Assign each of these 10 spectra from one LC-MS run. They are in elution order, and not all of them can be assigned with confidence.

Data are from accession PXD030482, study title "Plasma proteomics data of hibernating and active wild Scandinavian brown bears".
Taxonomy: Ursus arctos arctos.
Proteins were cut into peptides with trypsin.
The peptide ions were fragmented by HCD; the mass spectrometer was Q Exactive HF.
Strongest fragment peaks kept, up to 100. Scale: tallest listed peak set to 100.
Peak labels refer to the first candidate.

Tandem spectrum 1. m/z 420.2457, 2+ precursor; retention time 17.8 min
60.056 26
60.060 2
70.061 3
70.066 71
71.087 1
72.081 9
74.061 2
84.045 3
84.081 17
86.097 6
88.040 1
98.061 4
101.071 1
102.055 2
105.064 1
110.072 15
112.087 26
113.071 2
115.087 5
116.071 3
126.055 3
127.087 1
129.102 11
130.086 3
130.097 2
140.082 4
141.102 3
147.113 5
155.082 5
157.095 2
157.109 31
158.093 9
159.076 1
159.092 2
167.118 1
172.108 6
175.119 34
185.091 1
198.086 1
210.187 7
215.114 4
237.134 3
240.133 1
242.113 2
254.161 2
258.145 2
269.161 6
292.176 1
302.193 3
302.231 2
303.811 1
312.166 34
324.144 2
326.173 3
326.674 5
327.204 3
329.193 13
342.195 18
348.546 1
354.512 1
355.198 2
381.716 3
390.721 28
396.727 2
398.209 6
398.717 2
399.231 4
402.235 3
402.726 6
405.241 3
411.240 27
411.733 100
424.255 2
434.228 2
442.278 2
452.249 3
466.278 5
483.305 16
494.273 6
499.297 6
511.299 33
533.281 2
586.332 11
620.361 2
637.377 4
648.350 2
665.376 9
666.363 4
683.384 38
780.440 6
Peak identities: 175.119 -> y1 +R, 329.193 -> y3 +PG, 442.278 -> y4 +I, 499.297 -> y5 +G, 586.332 -> y6 +S, 683.384 -> y7 +P, 342.195 -> y7^2+, 254.161 -> b2 +RP, 511.299 -> b5 +SGI, 665.376 -> b7 +PG, 157.109 -> y1-H2O, 158.093 -> y1-NH3, 215.114 -> y2-NH3, 312.166 -> y3-NH3, 666.363 -> y7-NH3, 237.134 -> b2-NH3, 494.273 -> b5-NH3, 648.350 -> b7-NH3, 483.305 -> a5, 637.377 -> a7, 411.240 -> precursor-H2O^2+, 411.733 -> precursor-NH3^2+, 127.087 -> internal PG-CO, 155.082 -> internal PG, 185.091 -> internal PS, 240.133 -> internal SGI-H2O, 242.113 -> internal PSG, 258.145 -> internal SGI, 355.198 -> internal PSGI, 452.249 -> internal PSGIP, 70.066 -> imm(P), 86.097 -> imm(L/I), 112.087 -> imm(R-NH3)
Candidate: RPSGIPGR
Confidence: 99%
Other possibilities: n/a
Calculated mass: 838.4773 Da; Explained intensity: 68%

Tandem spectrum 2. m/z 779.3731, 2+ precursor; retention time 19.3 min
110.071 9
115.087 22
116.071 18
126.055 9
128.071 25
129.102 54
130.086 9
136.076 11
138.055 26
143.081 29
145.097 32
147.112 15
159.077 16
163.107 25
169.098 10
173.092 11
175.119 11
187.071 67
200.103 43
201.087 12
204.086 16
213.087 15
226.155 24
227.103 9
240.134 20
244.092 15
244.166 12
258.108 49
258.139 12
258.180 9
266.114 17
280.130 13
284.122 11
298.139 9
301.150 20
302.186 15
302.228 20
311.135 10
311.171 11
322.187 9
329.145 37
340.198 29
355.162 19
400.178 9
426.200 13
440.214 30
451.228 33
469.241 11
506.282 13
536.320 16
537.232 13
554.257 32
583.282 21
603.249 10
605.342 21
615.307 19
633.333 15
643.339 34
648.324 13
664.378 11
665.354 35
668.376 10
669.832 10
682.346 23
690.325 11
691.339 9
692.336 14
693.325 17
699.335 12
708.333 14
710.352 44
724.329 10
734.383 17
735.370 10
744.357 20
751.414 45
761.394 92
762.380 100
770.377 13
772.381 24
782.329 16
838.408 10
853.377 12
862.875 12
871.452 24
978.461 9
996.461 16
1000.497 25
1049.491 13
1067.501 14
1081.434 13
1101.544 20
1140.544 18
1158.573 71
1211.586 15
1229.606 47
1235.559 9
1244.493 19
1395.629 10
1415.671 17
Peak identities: no ion series assigned
Candidate: no confident match

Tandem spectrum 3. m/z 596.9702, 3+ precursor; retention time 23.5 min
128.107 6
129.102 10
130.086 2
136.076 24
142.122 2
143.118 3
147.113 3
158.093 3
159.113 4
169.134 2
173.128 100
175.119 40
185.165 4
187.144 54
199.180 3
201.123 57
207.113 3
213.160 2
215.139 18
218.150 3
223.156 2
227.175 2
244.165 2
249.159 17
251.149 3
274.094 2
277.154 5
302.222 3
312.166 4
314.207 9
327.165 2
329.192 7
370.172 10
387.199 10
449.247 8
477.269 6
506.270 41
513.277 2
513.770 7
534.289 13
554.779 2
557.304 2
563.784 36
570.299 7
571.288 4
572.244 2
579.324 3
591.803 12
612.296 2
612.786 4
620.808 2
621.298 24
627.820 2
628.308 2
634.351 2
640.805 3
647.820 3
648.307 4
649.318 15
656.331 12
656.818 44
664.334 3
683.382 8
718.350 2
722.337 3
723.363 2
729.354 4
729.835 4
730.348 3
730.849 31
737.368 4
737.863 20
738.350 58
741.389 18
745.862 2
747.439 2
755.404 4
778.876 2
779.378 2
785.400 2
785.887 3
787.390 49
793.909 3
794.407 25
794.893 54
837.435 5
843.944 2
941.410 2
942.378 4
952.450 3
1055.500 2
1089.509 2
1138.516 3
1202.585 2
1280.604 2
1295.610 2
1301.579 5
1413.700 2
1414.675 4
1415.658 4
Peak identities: no ion series assigned
Candidate: no peptide assigned

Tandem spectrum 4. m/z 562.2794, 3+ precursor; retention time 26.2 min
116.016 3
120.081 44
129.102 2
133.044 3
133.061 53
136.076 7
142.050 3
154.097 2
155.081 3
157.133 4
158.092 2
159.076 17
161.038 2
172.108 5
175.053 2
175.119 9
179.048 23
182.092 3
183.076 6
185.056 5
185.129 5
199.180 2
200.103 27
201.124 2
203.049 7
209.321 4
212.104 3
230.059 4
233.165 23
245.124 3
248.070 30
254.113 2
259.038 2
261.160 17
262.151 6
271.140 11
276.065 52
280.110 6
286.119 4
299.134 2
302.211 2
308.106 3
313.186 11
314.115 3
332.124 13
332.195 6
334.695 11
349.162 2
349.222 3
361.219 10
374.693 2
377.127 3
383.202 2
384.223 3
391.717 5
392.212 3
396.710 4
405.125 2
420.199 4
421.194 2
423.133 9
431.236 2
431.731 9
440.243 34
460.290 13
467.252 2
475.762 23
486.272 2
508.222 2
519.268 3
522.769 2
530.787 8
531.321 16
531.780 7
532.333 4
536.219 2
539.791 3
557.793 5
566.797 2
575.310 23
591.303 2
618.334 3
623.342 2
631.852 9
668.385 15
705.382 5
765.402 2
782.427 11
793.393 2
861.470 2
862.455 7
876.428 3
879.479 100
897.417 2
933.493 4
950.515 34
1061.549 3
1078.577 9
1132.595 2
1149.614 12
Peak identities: 175.119 -> y1 +R, 262.151 -> y2 +S, 361.219 -> y3 +V, 460.290 -> y4 +V, 531.321 -> y5 +A, 668.385 -> y6 +H, 334.695 -> y6^2+, 782.427 -> y7 +N, 391.717 -> y7^2+, 879.479 -> y8 +P, 440.243 -> y8^2+, 950.515 -> y9 +A, 475.762 -> y9^2+, 1078.577 -> y10 +Q, 539.791 -> y10^2+, 1149.614 -> y11 +A, 575.310 -> y11^2+, 631.852 -> y12^2+ +L, 705.382 -> y13^2+ +F, 276.065 -> b2 +N[Deamidated]C[Carbamidomethyl], 423.133 -> b3 +F, 536.219 -> b4 +L, 158.092 -> y1-NH3, 245.124 -> y2-NH3, 172.108 -> y3-H2O^2+, 765.402 -> y7-NH3, 383.202 -> y7-NH3^2+, 861.470 -> y8-H2O, 862.455 -> y8-NH3, 431.236 -> y8-H2O^2+, 431.731 -> y8-NH3^2+, 933.493 -> y9-NH3, 467.252 -> y9-NH3^2+, 1061.549 -> y10-NH3, 530.787 -> y10-H2O^2+, 1132.595 -> y11-NH3, 566.797 -> y11-NH3^2+, 623.342 -> y12-NH3^2+, 259.038 -> b2-NH3, 405.125 -> b3-H2O, 248.070 -> a2, 508.222 -> a4, 157.133 -> internal LA-CO, 185.129 -> internal LA, 200.103 -> internal AQ, 212.104 -> internal PN, 233.165 -> internal FL-CO, 261.160 -> internal FL, 271.140 -> internal AQA, 280.110 -> internal C[Carbamidomethyl]F-CO, 308.106 -> internal C[Carbamidomethyl]F, 313.186 -> internal LAQ, 332.195 -> internal FLA, 349.162 -> internal PNH, 384.223 -> internal LAQA, 420.199 -> internal APNH, 421.194 -> internal C[Carbamidomethyl]FL, 519.268 -> internal PNHAV, 618.334 -> internal PNHAVV, 120.081 -> imm(F), 133.044 -> imm(C(cam))
Candidate: N[Deamidated]C[Carbamidomethyl]FLAQAPNHAVVSR
Confidence: 99%
Other possibilities: n/a
Calculated mass: 1683.8151 Da; Explained intensity: 76%

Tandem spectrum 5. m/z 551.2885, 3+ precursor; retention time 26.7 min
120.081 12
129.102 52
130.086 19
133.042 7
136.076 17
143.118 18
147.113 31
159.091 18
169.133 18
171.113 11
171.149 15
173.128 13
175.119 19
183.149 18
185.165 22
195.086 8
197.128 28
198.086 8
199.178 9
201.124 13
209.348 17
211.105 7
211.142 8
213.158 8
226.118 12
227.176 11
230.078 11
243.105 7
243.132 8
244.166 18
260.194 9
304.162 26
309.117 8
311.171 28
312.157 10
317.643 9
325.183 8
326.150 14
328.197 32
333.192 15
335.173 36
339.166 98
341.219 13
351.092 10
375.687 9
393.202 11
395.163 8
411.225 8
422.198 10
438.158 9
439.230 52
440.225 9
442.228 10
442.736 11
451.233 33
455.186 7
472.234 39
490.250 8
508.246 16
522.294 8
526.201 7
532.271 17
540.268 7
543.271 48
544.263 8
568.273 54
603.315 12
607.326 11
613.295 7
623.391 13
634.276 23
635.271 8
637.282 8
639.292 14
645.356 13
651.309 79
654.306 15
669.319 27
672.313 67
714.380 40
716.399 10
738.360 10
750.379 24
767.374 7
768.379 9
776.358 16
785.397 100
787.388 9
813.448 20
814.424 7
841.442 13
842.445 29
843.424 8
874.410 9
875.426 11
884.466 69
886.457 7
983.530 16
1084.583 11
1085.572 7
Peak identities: 147.113 -> y1 +K, 335.173 -> y3 +GM, 472.234 -> y4 +H, 543.271 -> y5 +A, 672.313 -> y6 +E, 785.397 -> y7 +L, 393.202 -> y7^2+, 884.466 -> y8 +V, 442.736 -> y8^2+, 983.530 -> y9 +V, 1084.583 -> y10 +T, 197.128 -> b2 +[Delta:H(2)C(2)]-LG, 311.171 -> b3 +N, 439.230 -> b4 +Q, 568.273 -> b5 +E, 669.319 -> b6 +T, 129.102 -> y1-H2O, 130.086 -> y1-NH3, 654.306 -> y6-H2O, 651.309 -> b6-H2O, 750.379 -> b7-H2O, 169.133 -> a2, 173.128 -> internal TV-CO, 185.165 -> internal VL-CO, 195.086 -> internal HG, 201.124 -> internal TV, 213.158 -> internal VL, 243.132 -> internal LE, 451.233 -> internal LEAH
Candidate: [Delta:H(2)C(2)]-LGNQETVVLEAHGMK
Confidence: 90%
Other possibilities: n/a
Calculated mass: 1650.8399 Da; Explained intensity: 50%

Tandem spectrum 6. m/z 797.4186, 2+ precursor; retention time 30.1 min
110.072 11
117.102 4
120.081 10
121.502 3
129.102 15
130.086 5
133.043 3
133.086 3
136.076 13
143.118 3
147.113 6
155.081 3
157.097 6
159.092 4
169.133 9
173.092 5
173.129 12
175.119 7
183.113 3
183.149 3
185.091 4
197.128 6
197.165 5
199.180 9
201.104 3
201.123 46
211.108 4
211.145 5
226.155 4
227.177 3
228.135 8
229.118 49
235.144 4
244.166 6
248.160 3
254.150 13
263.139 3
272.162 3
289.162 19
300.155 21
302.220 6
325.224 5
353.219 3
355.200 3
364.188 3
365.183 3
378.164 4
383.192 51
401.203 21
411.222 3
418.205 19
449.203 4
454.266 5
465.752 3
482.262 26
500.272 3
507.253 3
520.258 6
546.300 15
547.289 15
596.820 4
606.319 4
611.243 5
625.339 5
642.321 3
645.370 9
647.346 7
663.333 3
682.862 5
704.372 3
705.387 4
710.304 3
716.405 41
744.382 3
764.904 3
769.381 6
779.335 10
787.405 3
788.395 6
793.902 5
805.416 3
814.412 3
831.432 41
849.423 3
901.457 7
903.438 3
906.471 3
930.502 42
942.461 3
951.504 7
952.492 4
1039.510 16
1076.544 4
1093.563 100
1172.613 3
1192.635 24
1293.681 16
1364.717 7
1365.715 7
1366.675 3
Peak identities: 175.119 -> y1 +R, 289.162 -> y3 +GG, 418.205 -> y4 +E, 546.300 -> y5 +K, 645.370 -> y6 +V, 716.405 -> y7 +A, 831.432 -> y8 +D, 930.502 -> y9 +V, 465.752 -> y9^2+, 1093.563 -> y10 +Y, 547.289 -> y10^2+, 1192.635 -> y11 +V, 596.820 -> y11^2+, 1293.681 -> y12 +T, 647.346 -> y12^2+, 1364.717 -> y13 +A, 682.862 -> y13^2+, 229.118 -> b2 +DL, 300.155 -> b3 +A, 401.203 -> b4 +T, 500.272 -> b5 +V, 663.333 -> b6 +Y, 814.412 -> y8-NH3, 1076.544 -> y10-NH3, 211.108 -> b2-H2O, 383.192 -> b4-H2O, 482.262 -> b5-H2O, 201.123 -> a2, 272.162 -> a3, 155.081 -> internal AT-H2O, 173.092 -> internal AT, 235.144 -> internal VY-CO, 263.139 -> internal VY, 364.188 -> internal TVY, 378.164 -> internal YVD, 449.203 -> internal YVDA, 136.076 -> imm(Y), 1365.715 -> y13 isotope
Candidate: DLATVYVDAVKEGGR selected as M+1
Confidence: 99%
Other possibilities: n/a
Calculated mass: 1591.8206 Da; Explained intensity: 67%

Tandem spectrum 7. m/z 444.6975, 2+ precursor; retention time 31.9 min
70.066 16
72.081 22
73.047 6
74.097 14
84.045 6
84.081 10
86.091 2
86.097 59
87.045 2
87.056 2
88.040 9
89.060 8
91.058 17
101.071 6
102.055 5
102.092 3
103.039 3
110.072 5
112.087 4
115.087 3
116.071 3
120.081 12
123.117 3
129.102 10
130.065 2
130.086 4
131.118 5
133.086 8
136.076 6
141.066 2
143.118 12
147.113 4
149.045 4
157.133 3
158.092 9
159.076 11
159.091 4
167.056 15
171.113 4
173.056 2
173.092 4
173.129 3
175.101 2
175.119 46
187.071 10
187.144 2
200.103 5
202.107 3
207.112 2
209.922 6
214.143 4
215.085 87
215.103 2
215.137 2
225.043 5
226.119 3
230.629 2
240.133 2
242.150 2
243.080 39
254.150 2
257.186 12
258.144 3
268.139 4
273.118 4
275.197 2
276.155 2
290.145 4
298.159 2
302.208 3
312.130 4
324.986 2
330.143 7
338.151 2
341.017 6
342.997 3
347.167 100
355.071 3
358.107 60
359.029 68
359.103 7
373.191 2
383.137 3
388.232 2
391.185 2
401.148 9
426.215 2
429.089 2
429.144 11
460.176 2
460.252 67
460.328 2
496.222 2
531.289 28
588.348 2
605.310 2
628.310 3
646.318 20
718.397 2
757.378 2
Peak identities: 175.119 -> y1 +R, 290.145 -> y2 +D, 347.167 -> y3 +G, 460.252 -> y4 +L, 230.629 -> y4^2+, 531.289 -> y5 +A, 646.318 -> y6 +D, 373.191 -> y7^2+ +V, 243.080 -> b2 +C[Pyro-carbamidomethyl]V, 358.107 -> b3 +D, 429.144 -> b4 +A, 158.092 -> y1-NH3, 273.118 -> y2-NH3, 330.143 -> y3-NH3, 628.310 -> y6-H2O, 215.085 -> a2, 401.148 -> a4, 143.118 -> internal LG-CO, 159.076 -> internal DA-CO, 171.113 -> internal LG, 173.056 -> internal GD, 187.071 -> internal DA, 215.103 -> internal VD, 242.150 -> internal ALG, 72.081 -> imm(V), 86.097 -> imm(L/I), 88.040 -> imm(D), 112.087 -> imm(R-NH3)
Candidate: C[Pyro-carbamidomethyl]VDALGDR
Confidence: 90%
Other possibilities: n/a
Calculated mass: 887.3807 Da; Explained intensity: 62%

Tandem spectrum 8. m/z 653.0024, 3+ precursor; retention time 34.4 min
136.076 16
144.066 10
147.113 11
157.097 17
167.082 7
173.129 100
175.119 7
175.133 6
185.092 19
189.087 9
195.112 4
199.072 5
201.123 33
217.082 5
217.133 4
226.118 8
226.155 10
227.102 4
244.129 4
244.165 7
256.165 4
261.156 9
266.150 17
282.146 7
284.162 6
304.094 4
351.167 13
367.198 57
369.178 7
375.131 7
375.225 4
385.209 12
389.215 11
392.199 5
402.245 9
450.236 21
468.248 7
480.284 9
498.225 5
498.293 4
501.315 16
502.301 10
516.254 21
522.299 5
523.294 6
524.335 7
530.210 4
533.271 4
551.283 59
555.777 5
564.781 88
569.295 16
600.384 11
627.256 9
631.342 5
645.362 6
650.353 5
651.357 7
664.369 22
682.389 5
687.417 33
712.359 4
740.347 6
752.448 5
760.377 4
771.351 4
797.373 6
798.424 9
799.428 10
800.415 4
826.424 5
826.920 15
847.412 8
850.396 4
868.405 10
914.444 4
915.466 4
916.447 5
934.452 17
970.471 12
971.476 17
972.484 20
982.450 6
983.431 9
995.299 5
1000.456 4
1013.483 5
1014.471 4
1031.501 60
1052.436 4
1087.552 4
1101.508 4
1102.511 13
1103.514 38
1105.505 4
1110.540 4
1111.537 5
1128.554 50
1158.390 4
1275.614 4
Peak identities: 147.113 -> y1 +K, 261.156 -> y2 +N, 389.215 -> y4 +GA, 195.112 -> y4^2+, 502.301 -> y5 +L, 631.342 -> y6 +E, 760.377 -> y7 +E, 847.412 -> y8 +S, 934.452 -> y9 +S, 1031.501 -> y10 +P, 516.254 -> y10^2+, 1128.554 -> y11 +P, 564.781 -> y11^2+, 1275.614 -> y12 +F, 185.092 -> b2 +[Delta:H(2)C(2)]-SA, 282.146 -> b3 +P, 369.178 -> b4 +S, 468.248 -> b5 +V, 569.295 -> b6 +T, 244.129 -> y2-NH3, 916.447 -> y9-H2O, 1013.483 -> y10-H2O, 1014.471 -> y10-NH3, 1110.540 -> y11-H2O, 1111.537 -> y11-NH3, 555.777 -> y11-H2O^2+, 167.082 -> b2-H2O, 351.167 -> b4-H2O, 450.236 -> b5-H2O, 551.283 -> b6-H2O, 664.369 -> b7-H2O, 157.097 -> a2, 173.129 -> internal VT-CO, 189.087 -> internal SE-CO, 199.072 -> internal SE-H2O, 201.123 -> internal VT, 217.082 -> internal SE, 266.150 -> internal PSV-H2O, 284.162 -> internal PSV, 385.209 -> internal PSVT, 498.293 -> internal PSVTL, 530.210 -> internal PSSEE, 645.362 -> internal PSVTLF
Candidate: [Delta:H(2)C(2)]-SAPSVTLFPPSSEELGANK
Confidence: 90%
Other possibilities: n/a
Calculated mass: 1955.9840 Da; Explained intensity: 58%

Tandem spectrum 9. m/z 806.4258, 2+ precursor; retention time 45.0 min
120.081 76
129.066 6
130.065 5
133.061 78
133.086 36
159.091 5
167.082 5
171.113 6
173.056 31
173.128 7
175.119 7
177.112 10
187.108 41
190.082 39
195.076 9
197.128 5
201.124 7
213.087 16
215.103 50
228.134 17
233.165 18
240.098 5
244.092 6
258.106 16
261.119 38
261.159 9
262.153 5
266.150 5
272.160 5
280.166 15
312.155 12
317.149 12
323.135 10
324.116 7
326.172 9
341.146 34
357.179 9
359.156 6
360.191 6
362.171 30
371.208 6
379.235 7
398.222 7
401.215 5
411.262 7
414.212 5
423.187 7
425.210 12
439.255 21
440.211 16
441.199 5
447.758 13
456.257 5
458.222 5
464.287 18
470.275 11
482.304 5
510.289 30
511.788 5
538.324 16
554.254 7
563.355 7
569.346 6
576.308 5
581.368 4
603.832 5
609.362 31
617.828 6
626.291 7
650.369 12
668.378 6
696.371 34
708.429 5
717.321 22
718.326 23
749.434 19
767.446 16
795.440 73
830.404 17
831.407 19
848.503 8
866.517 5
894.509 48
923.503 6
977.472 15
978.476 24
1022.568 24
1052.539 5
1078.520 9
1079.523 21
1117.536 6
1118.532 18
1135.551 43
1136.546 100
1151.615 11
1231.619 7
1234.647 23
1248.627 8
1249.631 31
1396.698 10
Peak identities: 133.061 -> y1 +N, 190.082 -> y2 +G, 261.119 -> y3 +A, 360.191 -> y4 +V, 197.128 -> b2 +VP, 312.155 -> b3 +S[Formyl], 538.324 -> b5 +IL, 609.362 -> b6 +A, 795.440 -> b7 +W, 894.509 -> b8 +V, 1022.568 -> b9 +Q, 1151.615 -> b10 +E, 173.056 -> y2-NH3, 244.092 -> y3-NH3, 1234.647 -> b11-H2O, 581.368 -> a6, 767.446 -> a7, 866.517 -> a8, 228.134 -> internal VAG, 272.160 -> internal TVA, 326.172 -> internal PS[Formyl]I, 341.146 -> internal QET-H2O, 357.179 -> internal VQE, 359.156 -> internal QET, 371.208 -> internal LAW, 414.212 -> internal WVQ, 439.255 -> internal PS[Formyl]IL, 458.222 -> internal VQET, 470.275 -> internal LAWV, 510.289 -> internal PS[Formyl]ILA, 696.371 -> internal PS[Formyl]ILAW, 159.091 -> imm(W)
Candidate: VPS[Formyl]ILAWVQETVAGN
Confidence: 75%
Other possibilities: n/a

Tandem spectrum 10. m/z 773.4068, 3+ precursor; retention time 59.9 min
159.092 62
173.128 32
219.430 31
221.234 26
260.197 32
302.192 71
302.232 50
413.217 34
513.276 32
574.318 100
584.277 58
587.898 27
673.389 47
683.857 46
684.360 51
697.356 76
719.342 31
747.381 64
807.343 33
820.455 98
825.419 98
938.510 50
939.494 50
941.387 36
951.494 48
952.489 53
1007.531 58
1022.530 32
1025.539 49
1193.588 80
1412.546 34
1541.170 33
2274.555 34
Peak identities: 260.197 -> y2 +LK, 574.318 -> y5 +GEQ, 673.389 -> y6 +V, 820.455 -> y7 +F, 951.494 -> y8 +M, 1022.530 -> y9 +A, 1193.588 -> y11 +GN, 584.277 -> b5, 697.356 -> b6 +L, 825.419 -> b7 +Q, 413.217 -> b7^2+, 938.510 -> b8 +L, 1025.539 -> b9 +S, 513.276 -> b9^2+, 683.857 -> b13^2+, 1007.531 -> b9-H2O, 684.360 -> b13^2+ isotope, 952.489 -> y8 isotope
Candidate: RPSNELQLSVGNAMFVGEQLK selected as M+1
Confidence: 99%
Other possibilities: n/a
Calculated mass: 2316.1896 Da; Explained intensity: 63%